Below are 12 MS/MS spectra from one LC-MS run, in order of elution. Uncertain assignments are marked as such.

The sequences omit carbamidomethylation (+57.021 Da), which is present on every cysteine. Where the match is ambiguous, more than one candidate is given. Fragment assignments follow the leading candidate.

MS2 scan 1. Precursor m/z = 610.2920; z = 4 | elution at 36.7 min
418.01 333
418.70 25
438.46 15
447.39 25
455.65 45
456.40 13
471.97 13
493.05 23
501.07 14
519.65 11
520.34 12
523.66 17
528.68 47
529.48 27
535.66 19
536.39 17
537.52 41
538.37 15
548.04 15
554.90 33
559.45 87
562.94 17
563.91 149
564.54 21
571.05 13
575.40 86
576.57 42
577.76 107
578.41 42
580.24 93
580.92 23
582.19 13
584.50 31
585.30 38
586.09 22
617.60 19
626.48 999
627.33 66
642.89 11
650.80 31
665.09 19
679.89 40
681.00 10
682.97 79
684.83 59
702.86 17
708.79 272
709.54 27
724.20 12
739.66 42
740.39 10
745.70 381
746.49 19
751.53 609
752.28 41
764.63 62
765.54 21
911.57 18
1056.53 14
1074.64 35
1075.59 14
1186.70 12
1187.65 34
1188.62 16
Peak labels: 418.01 y12+++, 577.76 y11++, 626.48 y12++, 708.79 y20+++, 751.53 y21+++, 764.63 y14++, 1074.64 b10, 1075.59 b10 iso1, 1187.65 b11, 1188.62 b11 iso1
Suggested sequence: SVQSSN(deam)HGIYLPPDTQEHAGSGR (0.55); else SVQ(deam)SSNHGIYLPPDTQEHAGSGR (0.30); else anything else (0.15)

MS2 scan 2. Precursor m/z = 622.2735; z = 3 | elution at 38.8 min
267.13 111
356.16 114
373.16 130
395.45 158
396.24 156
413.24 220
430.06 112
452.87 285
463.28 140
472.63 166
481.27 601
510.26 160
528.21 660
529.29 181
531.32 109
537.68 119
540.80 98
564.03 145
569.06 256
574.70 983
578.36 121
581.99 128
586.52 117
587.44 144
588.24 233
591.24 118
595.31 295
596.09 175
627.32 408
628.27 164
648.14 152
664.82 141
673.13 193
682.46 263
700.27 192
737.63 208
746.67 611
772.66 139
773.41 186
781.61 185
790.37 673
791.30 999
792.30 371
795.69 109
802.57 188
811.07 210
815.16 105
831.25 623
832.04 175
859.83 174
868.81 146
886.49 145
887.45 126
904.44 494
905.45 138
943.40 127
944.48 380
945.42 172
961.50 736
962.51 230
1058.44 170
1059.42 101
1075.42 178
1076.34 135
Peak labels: 356.16 b3-H2O, 413.24 y3, 452.87 y7++ or b7++, 481.27 y8++ or b8++, 510.26 y4-H2O, 528.21 y4, 529.29 y4 iso1, 574.70 y14+++, 627.32 y5, 628.27 y5 iso1, 682.46 y11++, 746.67 y12++, 773.41 y6-NH3, 790.37 y6, 791.30 b6, 792.30 b6 iso1, 795.69 b13++, 811.07 y13++, 859.83 b14++, 904.44 y7 or b7, 961.50 y8, 962.51 y8 iso1, 1075.42 b9, 1076.34 b9 iso1
Suggested sequence: (fo)-DTEKECIGNYVDHEK (0.80); else DT(fo)EKECIGNYVDHEK (0.10)

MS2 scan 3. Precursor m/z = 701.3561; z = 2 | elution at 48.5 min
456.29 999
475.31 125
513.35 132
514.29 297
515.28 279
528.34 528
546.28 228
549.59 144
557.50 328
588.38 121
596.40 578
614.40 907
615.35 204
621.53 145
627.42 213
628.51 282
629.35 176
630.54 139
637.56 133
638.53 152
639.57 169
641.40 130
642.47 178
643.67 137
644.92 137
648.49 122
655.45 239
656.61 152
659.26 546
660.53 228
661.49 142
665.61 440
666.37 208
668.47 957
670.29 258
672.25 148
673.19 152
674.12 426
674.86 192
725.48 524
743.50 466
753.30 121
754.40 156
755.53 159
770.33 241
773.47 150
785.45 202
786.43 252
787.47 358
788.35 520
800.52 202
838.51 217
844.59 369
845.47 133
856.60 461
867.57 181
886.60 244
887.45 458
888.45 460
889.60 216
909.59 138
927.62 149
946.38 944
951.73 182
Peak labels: 456.29 y4, 475.31 b5, 546.28 b6, 557.50 y5, 614.40 y6, 615.35 y6 iso1, 641.40 b7-H2O, 659.26 b7, 743.50 y7, 770.33 b8-H2O, 788.35 b8, 856.60 y8, 927.62 y9, 946.38 b10
Suggested sequence: (fo)-NSGTSALEGTPLAR (0.75); else anything else (0.25)

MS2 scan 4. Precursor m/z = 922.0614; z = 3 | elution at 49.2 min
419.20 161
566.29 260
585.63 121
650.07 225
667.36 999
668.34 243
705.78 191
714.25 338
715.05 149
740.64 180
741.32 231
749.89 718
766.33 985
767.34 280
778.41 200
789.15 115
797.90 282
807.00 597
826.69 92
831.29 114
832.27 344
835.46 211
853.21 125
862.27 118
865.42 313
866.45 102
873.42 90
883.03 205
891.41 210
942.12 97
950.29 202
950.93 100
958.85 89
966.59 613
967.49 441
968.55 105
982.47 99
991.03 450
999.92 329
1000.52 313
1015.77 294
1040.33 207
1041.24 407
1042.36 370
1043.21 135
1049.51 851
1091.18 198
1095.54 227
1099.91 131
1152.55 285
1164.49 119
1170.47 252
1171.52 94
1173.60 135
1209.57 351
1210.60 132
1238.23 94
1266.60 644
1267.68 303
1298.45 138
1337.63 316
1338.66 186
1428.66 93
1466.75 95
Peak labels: 419.20 y3, 566.29 y4, 585.63 b10++, 667.36 y5, 668.34 y5 iso1, 714.25 b12++, 749.89 b13++, 766.33 y6, 767.34 y6 iso1, 778.41 b14++, 797.90 y15++ or b15-H2O++, 807.00 b15++, 831.29 b7, 835.46 b16++, 862.27 y16++, 865.42 y7, 866.45 y7 iso1, 950.29 b18++, 966.59 y8, 991.03 b19-H2O++, 999.92 b19++, 1041.24 b9, 1049.51 b20++, 1091.18 b21-H2O++, 1095.54 y9, 1099.91 b21++, 1152.55 y10, 1164.49 b22-H2O++, 1170.47 b10, 1171.52 b10 iso1, 1173.60 b22++, 1209.57 y11, 1210.60 y11 iso1, 1238.23 b23++, 1266.60 y12, 1267.68 y12 iso1, 1298.45 b11, 1337.63 y13, 1338.66 y13 iso1, 1466.75 y14
Suggested sequence: SCHGNCDPIQ(deam)QEAGGGETVVTFEDR (0.65); else SCHGN(deam)CDPIQQEAGGGETVVTFEDR (0.25)

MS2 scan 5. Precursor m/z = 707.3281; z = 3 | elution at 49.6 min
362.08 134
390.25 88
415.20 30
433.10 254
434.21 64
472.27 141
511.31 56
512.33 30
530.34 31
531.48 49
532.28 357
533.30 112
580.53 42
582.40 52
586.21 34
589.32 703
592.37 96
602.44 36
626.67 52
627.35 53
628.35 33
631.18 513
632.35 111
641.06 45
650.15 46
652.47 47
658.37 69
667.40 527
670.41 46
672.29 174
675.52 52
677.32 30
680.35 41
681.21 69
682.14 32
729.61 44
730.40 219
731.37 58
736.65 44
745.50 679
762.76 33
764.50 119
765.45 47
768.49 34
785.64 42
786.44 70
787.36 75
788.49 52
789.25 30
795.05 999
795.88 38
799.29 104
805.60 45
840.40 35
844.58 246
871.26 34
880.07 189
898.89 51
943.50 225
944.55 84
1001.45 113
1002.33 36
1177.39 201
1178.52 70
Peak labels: 362.08 b3, 390.25 y3, 415.20 b4-H2O, 433.10 b4, 434.21 b4 iso1, 472.27 b9++, 532.28 b5, 533.30 b5 iso1, 589.32 y12++, 592.37 y5, 631.18 b6, 632.35 b6 iso1, 667.40 y13++, 730.40 b7, 731.37 b7 iso1, 745.50 y15++, 764.50 y7, 765.45 y7 iso1, 787.36 b8, 795.05 y16++, 799.29 b17-H2O++, 844.58 y17++, 880.07 y18++, 943.50 b9, 1177.39 y12, 1178.52 y12 iso1
Suggested sequence: (fo)-FGEAVVVGRPGSGDGDSDQSR (0.90)

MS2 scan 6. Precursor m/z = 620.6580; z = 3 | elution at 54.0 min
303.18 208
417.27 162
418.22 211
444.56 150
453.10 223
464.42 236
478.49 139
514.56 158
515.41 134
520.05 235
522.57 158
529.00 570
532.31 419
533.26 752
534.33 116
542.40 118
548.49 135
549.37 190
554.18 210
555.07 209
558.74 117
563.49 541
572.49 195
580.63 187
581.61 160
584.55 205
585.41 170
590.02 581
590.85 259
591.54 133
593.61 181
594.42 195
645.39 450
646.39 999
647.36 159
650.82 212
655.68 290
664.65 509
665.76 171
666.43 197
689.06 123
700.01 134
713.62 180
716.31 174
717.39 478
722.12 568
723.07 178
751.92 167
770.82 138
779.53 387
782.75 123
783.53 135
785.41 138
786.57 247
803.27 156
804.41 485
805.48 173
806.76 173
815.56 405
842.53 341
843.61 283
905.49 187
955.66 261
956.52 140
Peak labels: 303.18 y2, 418.22 y3, 478.49 b11++, 529.00 b12++, 533.26 y4, 534.33 y4 iso1, 563.49 b13-H2O++, 572.49 b13++, 646.39 y5, 647.36 y5 iso1, 664.65 b15++, 717.39 y6, 722.12 b16++, 779.53 b17++, 785.41 b9, 804.41 y7, 805.48 y7 iso1, 842.53 b10, 905.49 y8
Suggested sequence: GGSLKGDIGGLTSALDN(deam)QR (0.90)

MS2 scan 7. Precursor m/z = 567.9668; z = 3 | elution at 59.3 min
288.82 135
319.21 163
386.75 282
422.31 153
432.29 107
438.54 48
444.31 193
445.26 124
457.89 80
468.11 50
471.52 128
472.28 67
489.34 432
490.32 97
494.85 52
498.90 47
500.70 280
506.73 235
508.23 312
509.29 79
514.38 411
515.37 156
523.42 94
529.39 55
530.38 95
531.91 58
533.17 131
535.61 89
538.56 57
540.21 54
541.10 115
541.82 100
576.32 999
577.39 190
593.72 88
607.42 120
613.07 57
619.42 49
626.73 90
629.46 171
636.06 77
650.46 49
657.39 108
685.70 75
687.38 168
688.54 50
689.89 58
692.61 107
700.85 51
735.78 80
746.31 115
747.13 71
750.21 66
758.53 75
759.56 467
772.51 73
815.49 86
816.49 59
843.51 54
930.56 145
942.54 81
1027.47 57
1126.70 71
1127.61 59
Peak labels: 288.82 y6++, 319.21 y3, 386.75 y8++, 432.29 y4, 444.31 y9++, 489.34 y5, 490.32 y5 iso1, 508.23 y10++, 514.38 b9++, 530.38 a5, 576.32 y6, 577.39 y6 iso1, 607.42 b11++, 629.46 y12++, 636.06 b12++, 657.39 y7-H2O, 687.38 b6, 688.54 b6 iso1, 692.61 b13++, 735.78 b14++, 759.56 y14++, 772.51 y8, 815.49 b7, 930.56 b8, 1027.47 b9, 1126.70 b10
Suggested sequence: ALPYLQ(deam)QDPVSGLSGR (0.95)

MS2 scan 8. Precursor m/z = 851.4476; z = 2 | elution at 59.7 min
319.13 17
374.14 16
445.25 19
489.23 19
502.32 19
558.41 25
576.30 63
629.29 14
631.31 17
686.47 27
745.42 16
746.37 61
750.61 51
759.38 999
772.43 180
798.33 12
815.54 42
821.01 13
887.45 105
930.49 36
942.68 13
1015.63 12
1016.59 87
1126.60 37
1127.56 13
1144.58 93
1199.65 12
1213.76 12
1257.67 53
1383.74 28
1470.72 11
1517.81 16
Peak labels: 445.25 b4, 576.30 y6, 686.47 b6, 750.61 y14-H2O++, 759.38 y14++, 772.43 y8, 815.54 b7, 887.45 y9, 930.49 b8, 1016.59 y10, 1144.58 y11, 1257.67 y12, 1383.74 b13, 1470.72 b14
Suggested sequence: ALPYLQQ(deam)DPVSGLSGR (0.95)

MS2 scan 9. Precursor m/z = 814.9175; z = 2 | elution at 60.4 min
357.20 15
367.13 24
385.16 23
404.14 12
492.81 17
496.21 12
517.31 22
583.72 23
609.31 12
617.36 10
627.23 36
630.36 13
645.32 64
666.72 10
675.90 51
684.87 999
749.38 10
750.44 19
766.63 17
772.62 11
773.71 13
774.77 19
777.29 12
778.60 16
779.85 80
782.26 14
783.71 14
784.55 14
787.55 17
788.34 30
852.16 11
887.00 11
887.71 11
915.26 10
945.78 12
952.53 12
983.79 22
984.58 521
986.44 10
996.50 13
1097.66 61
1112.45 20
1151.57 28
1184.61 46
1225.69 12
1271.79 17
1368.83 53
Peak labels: 517.31 y5, 627.23 b6-H2O, 645.32 b6, 675.90 y13-H2O++, 684.87 y13++, 984.58 y9, 1097.66 y10, 1184.61 y11, 1368.83 y13
Suggested sequence: MEPSSLPQEIIAN(deam)AK (0.95)

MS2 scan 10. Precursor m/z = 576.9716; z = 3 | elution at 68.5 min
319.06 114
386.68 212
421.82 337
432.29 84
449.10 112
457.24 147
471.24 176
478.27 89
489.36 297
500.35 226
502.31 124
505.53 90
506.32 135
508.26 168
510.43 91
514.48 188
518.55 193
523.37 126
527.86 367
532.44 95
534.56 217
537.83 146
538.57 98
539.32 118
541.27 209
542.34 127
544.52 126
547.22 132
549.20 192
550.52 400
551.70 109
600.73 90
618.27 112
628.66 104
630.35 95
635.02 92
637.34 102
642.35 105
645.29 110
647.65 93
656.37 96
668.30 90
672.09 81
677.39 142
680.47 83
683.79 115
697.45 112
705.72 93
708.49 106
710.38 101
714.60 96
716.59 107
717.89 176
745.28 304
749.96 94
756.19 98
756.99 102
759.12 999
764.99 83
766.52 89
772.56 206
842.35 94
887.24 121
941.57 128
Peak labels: 319.06 y3, 386.68 y8++, 421.82 b7++, 432.29 y4, 489.36 y5, 508.26 y10++, 527.86 b9++, 710.38 y13++, 759.12 y14++, 772.56 y8, 842.35 b7
Suggested sequence: (fo)-ALPYLQQDPVSGLSGR (0.80); else anything else (0.20)

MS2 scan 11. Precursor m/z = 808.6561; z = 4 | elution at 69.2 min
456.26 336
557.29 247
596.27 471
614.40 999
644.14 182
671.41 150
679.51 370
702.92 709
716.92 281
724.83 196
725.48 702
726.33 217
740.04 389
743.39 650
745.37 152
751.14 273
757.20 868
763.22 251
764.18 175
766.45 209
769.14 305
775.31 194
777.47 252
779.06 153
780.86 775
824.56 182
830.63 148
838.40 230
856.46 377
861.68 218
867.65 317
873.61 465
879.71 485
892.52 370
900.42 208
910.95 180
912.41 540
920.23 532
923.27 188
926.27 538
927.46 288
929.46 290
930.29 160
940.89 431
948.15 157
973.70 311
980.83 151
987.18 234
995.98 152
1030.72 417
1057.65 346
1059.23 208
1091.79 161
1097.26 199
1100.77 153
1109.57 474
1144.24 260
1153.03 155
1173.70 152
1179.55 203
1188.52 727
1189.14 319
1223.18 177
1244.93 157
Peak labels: 456.26 y4, 557.29 y5, 614.40 y6, 679.51 b12++, 740.04 b20+++, 743.39 y7, 769.14 b21+++, 856.46 y8, 892.52 b25+++, 973.70 y19++, 987.18 b17++, 1030.72 b18++, 1059.23 b19++, 1109.57 b20++, 1144.24 b21-H2O++, 1153.03 b21++, 1173.70 b10, 1179.55 b22-H2O++, 1188.52 b22++
Suggested sequence: AWIDKAEEVMLAEEN(deam)KNSGTSALEGTPLAR (0.50); else AWIDKAEEVMLAEENKN(deam)SGTSALEGTPLAR (0.45)

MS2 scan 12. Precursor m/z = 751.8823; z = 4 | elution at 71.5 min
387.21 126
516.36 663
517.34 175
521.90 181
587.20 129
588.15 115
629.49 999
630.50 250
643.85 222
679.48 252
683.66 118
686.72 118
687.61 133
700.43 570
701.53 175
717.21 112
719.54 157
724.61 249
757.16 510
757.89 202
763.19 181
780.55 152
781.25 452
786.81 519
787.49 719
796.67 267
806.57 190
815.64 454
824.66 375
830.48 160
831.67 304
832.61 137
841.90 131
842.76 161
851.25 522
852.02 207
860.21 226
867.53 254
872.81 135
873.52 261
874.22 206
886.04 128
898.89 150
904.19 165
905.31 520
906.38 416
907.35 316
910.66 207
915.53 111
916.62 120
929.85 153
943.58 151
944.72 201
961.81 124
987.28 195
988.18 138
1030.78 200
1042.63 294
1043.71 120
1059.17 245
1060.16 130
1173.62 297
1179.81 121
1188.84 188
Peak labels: 387.21 y3, 516.36 y4, 517.34 y4 iso1, 521.90 b9++, 629.49 y5, 630.50 y5 iso1, 643.85 b11++, 679.48 b12++, 700.43 y6, 701.53 y6 iso1, 787.49 y7, 824.66 y15++, 860.21 y16++, 915.53 a8, 916.62 y17++ or y25+++, 943.58 b8, 987.28 b17++, 1030.78 b18++, 1042.63 b9, 1043.71 b9 iso1, 1059.17 b19++, 1173.62 b10, 1188.84 b22++
Suggested sequence: AWIDKAEEVMLAEEN(deam)KNSGTSALEVLR (0.60); else AWIDKAEEVMLAEENKN(deam)SGTSALEVLR (0.35)

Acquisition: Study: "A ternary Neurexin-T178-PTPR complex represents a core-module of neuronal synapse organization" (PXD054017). Species in the dataset: Mus musculus and Rattus norvegicus. Sample conditions: material: brain membrane fraction; treatment: affinity purification with anti-CAC1E; method: Orbitrap Elite, CID top10. The sample was digested using trypsin. Fragmentation: CID. MS2 resolution: low (0.5 m/z tolerance).